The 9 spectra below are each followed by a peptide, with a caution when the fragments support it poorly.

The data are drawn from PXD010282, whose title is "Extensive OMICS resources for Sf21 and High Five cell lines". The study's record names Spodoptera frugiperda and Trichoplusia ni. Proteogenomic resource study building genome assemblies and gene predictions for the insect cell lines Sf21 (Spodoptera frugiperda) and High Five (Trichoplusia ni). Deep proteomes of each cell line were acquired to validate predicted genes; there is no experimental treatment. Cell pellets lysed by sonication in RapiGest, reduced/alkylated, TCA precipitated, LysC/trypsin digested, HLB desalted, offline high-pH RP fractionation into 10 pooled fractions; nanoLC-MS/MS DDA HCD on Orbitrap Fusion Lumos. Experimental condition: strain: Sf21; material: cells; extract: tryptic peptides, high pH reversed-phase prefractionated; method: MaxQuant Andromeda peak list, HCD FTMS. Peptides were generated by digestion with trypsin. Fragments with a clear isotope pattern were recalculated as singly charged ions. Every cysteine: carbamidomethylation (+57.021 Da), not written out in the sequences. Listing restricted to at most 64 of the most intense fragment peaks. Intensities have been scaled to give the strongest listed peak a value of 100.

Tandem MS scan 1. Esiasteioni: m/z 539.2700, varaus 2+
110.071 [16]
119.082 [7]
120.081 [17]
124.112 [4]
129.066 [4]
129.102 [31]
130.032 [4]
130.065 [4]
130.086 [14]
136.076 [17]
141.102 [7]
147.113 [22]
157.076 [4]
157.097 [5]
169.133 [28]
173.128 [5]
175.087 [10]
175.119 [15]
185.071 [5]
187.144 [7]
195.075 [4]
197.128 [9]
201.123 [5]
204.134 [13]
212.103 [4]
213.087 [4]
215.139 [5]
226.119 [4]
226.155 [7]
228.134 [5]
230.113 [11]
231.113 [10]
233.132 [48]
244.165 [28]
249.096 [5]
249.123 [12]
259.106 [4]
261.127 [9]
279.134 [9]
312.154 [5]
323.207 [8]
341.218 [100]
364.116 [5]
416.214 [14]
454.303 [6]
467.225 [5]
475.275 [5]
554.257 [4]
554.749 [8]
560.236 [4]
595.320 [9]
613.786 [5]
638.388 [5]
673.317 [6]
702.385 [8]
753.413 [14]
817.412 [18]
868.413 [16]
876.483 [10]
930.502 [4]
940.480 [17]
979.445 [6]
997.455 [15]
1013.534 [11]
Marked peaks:
129.102: y1-18
130.086: y1-17
147.113: y1
197.128: b2-64
226.155: y2-18
233.132: a2
244.165: y2
261.127: b2
312.154: b3-64
323.207: y3-18
341.218: y3
364.116: internal-DTM[Oxidation]
454.303: y4
560.236: b5-64
638.388: y6-64
702.385: y6
753.413: y7-64
817.412: y7
930.502: y8
Best match: M[Oxidation]LDTM[Oxidation]LPPK
Posterior probability: 99%
Modifications: oxidation on M1 and oxidation on M5 | Calculated mass: 1076.5246 Da | Precursor mass error: +0.8 ppm | Intensity explained: 47% | Bond coverage: 7 of 8 | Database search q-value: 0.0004

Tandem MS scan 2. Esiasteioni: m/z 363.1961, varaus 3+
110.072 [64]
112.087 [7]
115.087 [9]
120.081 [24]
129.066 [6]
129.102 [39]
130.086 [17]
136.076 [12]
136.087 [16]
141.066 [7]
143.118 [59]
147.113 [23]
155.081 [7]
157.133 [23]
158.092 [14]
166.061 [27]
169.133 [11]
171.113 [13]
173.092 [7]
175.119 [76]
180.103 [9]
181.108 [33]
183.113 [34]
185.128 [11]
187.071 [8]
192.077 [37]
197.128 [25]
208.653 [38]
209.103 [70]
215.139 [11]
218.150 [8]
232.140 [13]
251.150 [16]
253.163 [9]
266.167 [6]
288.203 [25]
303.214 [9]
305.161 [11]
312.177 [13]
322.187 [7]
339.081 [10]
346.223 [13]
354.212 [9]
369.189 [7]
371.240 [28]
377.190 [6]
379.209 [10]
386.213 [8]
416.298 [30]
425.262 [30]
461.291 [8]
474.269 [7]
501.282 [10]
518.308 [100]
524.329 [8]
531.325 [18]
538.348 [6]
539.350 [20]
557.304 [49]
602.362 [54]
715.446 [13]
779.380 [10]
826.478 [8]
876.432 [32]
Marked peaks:
112.087: immonium R-17
129.102: y1-18
130.086: y1-17
147.113: y1
208.653: y3^2
266.167: y4^2
303.214: y2
416.298: y3
531.325: y4
602.362: y5
715.446: y6
826.478: y7-18
Best match: NEEIADLRK
Posterior probability: 95%
Modifications: none | Calculated mass: 1086.5669 Da | Precursor mass error: -0.4 ppm | Intensity explained: 19% | Bond coverage: 6 of 8 | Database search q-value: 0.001

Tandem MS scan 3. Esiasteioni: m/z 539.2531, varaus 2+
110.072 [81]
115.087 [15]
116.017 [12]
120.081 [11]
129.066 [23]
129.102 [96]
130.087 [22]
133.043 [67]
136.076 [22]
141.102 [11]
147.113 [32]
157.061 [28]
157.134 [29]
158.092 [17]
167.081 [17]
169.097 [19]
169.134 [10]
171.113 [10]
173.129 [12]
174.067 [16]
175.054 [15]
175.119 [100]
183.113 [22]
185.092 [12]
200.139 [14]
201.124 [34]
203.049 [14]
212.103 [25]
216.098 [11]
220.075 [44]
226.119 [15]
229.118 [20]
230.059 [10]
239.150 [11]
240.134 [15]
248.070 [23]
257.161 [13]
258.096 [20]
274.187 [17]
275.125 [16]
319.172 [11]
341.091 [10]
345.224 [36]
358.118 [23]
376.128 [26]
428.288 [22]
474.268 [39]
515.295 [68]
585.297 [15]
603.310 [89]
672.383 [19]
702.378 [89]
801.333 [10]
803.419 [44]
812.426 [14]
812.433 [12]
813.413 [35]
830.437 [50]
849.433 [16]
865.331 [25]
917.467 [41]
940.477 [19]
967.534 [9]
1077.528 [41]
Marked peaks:
133.043: a1
158.092: y1-17
171.113: internal-AV
175.119: y1
201.124: internal-VE-28
216.098: internal-SQ
220.075: a2
229.118: internal-VE
230.059: b2-18
248.070: b2
257.161: y2-17
274.187: y2
345.224: y3
358.118: b3-18
376.128: b3
474.268: y4
585.297: y5-18
603.310: y5
702.378: y6
812.426: y7-18
813.413: y7-17
830.437: y7
917.467: y8
Best match: CSQVEEAVR
Posterior probability: 99%
Modifications: only the fixed ones | Calculated mass: 1076.4921 Da | Precursor mass error: -0.4 ppm | Intensity explained: 47% | Bond coverage: 8 of 8 | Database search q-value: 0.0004

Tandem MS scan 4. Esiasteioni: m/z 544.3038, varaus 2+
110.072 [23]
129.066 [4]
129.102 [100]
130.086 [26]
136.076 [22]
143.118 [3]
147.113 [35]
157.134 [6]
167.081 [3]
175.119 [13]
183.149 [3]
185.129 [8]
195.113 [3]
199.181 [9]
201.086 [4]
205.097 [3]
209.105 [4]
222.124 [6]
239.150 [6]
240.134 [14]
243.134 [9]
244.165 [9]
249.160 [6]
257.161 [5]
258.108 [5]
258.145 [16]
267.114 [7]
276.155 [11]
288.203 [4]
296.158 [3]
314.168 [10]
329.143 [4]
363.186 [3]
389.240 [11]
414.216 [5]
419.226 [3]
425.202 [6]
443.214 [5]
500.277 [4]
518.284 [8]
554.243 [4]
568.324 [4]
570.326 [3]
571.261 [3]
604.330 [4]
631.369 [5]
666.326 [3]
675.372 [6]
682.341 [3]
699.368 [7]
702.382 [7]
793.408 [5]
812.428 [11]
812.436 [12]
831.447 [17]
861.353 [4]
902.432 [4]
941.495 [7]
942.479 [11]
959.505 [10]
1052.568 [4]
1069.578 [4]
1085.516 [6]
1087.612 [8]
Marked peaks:
129.102: y1-18
130.086: y1-17
147.113: y1
239.150: b2-18
240.134: b2-17
257.161: b2
258.145: y2-18
276.155: y2
329.143: internal-QEA
389.240: y3
443.214: internal-EALE
500.277: y4-18
518.284: y4
570.326: b5
631.369: y5
682.341: b6-17
699.368: b6
831.447: y7
941.495: b8
942.479: y8-17
959.505: y8
Best match: KQEALELEK
Posterior probability: 50%
Other possibilities: KQEALEIEK (50%)
These differ only by I and L, which have the same mass.

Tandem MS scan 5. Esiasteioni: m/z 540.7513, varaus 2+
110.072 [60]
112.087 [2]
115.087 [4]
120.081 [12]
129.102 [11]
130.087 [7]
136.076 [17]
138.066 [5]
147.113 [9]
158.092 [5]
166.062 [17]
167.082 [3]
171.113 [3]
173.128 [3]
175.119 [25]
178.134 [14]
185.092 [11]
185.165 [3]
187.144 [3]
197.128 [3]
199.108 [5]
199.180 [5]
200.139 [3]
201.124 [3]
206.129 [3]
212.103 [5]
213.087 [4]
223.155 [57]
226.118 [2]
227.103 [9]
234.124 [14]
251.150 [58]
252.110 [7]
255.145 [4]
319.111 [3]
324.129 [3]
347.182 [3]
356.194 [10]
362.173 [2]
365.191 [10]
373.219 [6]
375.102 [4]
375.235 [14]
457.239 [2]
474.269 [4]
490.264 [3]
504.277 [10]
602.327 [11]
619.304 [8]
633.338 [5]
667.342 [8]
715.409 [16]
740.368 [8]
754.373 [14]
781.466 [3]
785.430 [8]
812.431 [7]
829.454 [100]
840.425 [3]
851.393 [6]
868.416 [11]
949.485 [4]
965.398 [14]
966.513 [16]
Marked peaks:
112.087: immonium R-17
136.076: immonium Y
158.092: y1-17
175.119: y1
185.092: a2
213.087: b2
375.235: y3
504.277: y4
667.342: y5
754.373: y6
851.393: y7-17
868.416: y7
Best match: DPNSYESLR
Posterior probability: 99%
Modifications: none | Calculated mass: 1079.4884 Da | Precursor mass error: -0.3 ppm | Intensity explained: 18% | Bond coverage: 6 of 8 | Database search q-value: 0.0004

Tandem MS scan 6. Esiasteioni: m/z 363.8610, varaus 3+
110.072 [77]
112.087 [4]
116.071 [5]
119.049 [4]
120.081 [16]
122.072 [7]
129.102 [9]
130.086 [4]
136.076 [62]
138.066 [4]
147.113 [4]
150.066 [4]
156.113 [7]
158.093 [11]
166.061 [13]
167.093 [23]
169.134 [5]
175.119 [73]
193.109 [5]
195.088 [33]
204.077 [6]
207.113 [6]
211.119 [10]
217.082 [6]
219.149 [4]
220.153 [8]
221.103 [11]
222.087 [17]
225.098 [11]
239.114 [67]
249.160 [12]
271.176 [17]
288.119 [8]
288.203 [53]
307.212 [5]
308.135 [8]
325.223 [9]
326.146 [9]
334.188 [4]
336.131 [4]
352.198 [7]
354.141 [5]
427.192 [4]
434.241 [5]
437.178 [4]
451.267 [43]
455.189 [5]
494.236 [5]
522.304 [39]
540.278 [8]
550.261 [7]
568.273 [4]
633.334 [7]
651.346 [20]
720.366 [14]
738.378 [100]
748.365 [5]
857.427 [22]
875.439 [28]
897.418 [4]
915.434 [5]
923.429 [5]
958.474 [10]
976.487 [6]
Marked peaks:
110.072: immonium H
112.087: immonium R-17
136.076: immonium Y
158.093: y1-17
175.119: y1
211.119: internal-TH-28
217.082: internal-SE
221.103: internal-TH-18
225.098: internal-HS
239.114: internal-TH
271.176: y2-17
288.119: internal-SEA
288.203: y2
308.135: internal-THS-18
326.146: internal-THS
334.188: b3-18
336.131: internal-HSE-18
352.198: b3
354.141: internal-HSE
434.241: y3-17
451.267: y3
455.189: internal-THSE
522.304: y4
540.278: a5
550.261: b5-18
568.273: b5
633.334: y5-18
651.346: y5
720.366: y6-18
738.378: y6
857.427: y7-18
875.439: y7
958.474: y8-18
976.487: y8
Best match: LTHSEAYIR
Posterior probability: 99%
Modifications: none | Calculated mass: 1088.5615 Da | Precursor mass error: -0.3 ppm | Intensity explained: 76% | Bond coverage: 8 of 8 | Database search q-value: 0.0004

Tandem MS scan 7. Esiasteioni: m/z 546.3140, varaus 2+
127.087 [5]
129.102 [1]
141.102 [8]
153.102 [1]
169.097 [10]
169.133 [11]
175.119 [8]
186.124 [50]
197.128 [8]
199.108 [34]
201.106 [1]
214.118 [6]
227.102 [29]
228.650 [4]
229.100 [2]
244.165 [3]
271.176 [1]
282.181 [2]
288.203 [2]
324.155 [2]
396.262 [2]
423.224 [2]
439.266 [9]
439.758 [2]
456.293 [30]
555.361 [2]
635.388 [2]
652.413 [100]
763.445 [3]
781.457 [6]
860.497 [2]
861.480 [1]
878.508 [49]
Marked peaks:
141.102: internal-PA-28
169.097: internal-PA
169.133: internal-VP-28
175.119: y1
186.124: a2
197.128: internal-VP
199.108: internal-PE-28
214.118: b2
227.102: internal-PE
271.176: y2-17
282.181: internal-PAL
288.203: y2
324.155: internal-PEP
423.224: internal-VPEP
439.266: y4-17
439.758: y8^2
456.293: y4
555.361: y5
635.388: y6-17
652.413: y6
763.445: y7-18
781.457: y7
860.497: y8-18
861.480: y8-17
878.508: y8
Best match: NVPEPVPALR
Posterior probability: 99%
Modifications: none | Calculated mass: 1090.6135 Da | Precursor mass error: -0.0 ppm | Intensity explained: 95% | Bond coverage: 7 of 9 | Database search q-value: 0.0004

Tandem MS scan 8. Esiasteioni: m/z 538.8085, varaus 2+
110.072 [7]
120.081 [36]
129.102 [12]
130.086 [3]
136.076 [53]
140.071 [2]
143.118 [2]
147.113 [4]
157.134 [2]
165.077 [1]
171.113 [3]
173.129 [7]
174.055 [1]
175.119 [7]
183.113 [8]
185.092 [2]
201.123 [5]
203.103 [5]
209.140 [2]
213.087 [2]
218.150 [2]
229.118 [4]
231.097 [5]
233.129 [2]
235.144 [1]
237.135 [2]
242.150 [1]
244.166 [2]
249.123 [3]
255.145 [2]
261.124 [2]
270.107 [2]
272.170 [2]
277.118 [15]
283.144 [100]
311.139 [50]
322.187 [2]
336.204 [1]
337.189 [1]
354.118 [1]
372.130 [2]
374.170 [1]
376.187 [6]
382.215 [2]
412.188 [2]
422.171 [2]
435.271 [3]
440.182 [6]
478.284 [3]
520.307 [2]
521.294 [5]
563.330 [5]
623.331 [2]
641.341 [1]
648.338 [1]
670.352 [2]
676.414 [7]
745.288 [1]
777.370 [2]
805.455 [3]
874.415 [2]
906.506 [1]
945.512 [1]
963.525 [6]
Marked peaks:
120.081: immonium F
143.118: a2
171.113: b2
175.119: y1
244.166: a3
322.187: y2
435.271: y3
563.330: y4
676.414: y5
805.455: y6
906.506: y7
945.512: y8-18
963.525: y8
Best match: LGTELQIFR
Posterior probability: 99%
Modifications: none | Calculated mass: 1075.6026 Da | Precursor mass error: -0.1 ppm | Intensity explained: 18% | Bond coverage: 8 of 8 | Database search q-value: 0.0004

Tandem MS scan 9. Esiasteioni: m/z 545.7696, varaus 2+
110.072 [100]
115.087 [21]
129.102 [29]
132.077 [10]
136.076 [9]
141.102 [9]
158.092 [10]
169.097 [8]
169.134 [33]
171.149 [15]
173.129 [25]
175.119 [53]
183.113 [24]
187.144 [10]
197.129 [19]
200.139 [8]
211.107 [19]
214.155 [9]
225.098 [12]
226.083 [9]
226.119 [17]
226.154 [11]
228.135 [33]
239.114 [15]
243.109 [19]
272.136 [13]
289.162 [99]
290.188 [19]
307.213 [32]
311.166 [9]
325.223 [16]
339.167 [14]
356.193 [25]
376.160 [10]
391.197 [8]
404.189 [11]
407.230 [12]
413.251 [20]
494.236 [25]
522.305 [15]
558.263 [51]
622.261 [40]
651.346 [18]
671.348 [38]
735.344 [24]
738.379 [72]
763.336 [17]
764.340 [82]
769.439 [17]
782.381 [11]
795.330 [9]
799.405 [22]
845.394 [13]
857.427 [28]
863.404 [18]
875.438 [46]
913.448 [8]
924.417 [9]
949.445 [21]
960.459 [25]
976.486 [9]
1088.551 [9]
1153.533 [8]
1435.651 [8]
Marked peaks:
158.092: y1-17
175.119: y1
200.139: a2
211.107: b2-17
228.135: b2
272.136: y2-17
289.162: y2
339.167: b3-17
356.193: b3
404.189: y3
558.263: y5-64
622.261: y5
671.348: y6-64
735.344: y6
738.379: b7-64
799.405: y7-64
845.394: y7-18
863.404: y7
913.448: y8-64
Best match: LNQIM[Oxidation]ADNR
Posterior probability: 99%
Modifications: oxidation on M5 | Calculated mass: 1089.5237 Da | Precursor mass error: +0.9 ppm | Intensity explained: 39% | Bond coverage: 6 of 8 | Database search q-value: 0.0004